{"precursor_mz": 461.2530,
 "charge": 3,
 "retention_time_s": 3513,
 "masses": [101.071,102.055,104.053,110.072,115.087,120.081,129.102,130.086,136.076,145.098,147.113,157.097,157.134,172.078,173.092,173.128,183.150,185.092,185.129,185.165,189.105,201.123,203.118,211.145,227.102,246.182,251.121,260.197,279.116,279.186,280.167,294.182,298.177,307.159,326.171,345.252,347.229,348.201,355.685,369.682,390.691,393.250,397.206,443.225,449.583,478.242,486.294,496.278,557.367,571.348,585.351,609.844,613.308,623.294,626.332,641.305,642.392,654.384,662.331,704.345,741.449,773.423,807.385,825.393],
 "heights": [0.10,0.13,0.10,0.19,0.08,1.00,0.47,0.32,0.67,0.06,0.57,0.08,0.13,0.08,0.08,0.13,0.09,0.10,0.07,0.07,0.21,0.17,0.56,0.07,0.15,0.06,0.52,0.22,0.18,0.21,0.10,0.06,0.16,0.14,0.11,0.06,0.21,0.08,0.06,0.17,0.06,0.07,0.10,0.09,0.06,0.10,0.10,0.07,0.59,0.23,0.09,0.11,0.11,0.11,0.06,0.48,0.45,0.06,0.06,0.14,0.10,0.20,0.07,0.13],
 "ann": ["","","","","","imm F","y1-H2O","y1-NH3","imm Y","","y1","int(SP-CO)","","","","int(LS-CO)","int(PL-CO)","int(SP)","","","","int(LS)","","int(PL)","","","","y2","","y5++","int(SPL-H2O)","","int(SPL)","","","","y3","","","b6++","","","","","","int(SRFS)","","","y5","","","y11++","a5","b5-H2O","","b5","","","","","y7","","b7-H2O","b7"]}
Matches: {"YSRFSPSPLSIK": "confident"}
Formula: C64H100N16O18; Calculated monoisotopic mass: 1380.7402 Da; Intensity explained: 56%; Bond coverage: 7 of 11; From protein: [Pyruvate dehydrogenase (acetyl-transferring)] kinase isozyme 3, mitochondrial (Pdk3, Q922H2); Protein positions: 19-30; Species: Mus musculus

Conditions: Sample species: Mus musculus. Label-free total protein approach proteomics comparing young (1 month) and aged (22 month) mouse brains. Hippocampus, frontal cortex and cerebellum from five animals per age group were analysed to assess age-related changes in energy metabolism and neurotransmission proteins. Sample conditions: strain: C57BL/10J; extract: SDS lysate, MED FASP LysC and trypsin digest. Proteins were subjected to digestion with trypsin. Note that the data were acquired on Q Exactive HF with HCD fragmentation.